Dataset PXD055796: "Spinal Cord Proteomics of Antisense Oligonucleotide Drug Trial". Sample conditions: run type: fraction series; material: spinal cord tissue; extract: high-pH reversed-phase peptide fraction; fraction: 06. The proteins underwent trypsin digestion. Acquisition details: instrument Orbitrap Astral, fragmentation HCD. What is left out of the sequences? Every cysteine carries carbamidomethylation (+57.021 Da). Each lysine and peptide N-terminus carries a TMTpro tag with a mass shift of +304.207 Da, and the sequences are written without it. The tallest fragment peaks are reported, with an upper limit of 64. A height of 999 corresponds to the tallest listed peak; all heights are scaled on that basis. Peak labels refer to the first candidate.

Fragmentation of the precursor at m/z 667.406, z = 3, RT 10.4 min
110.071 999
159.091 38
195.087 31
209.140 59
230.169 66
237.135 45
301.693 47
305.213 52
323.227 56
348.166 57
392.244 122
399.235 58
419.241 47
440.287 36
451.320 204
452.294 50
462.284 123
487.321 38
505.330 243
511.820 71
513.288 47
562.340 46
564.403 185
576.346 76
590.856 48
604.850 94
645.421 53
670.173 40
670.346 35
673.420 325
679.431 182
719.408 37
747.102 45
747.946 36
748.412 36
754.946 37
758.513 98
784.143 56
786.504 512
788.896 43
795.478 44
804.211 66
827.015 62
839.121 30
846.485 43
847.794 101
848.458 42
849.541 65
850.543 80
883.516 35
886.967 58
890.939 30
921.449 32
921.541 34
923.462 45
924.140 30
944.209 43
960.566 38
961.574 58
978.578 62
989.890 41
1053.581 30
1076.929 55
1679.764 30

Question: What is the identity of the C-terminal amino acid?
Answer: Lysine (K).

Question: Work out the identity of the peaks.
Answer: 451.320 is y1, 564.403 is y2, 679.431 is y3, 849.541 is y5, 978.578 is y6, 392.244 is b1, 505.330 is b2, 673.420 is b4, 786.504 is b5, 462.284 is b6++, 511.820 is b7++, 576.346 is b8++, 604.850 is b9++, 960.566 is y6-H2O, 487.321 is b2-H2O, 645.421 is a4, 758.513 is a5, 209.140 is HV-CO internal, 237.135 is HV internal, 419.241 is PAIH internal, 110.071 is imm H, 305.213 is cleaved tag

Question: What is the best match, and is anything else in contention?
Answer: SLPAIHVEGLDIK
Posterior probability: 99%

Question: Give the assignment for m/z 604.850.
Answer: The signal at m/z 604.850 corresponds to b9++, namely the first 9 residues (SLPAIHVEG), charge 2+.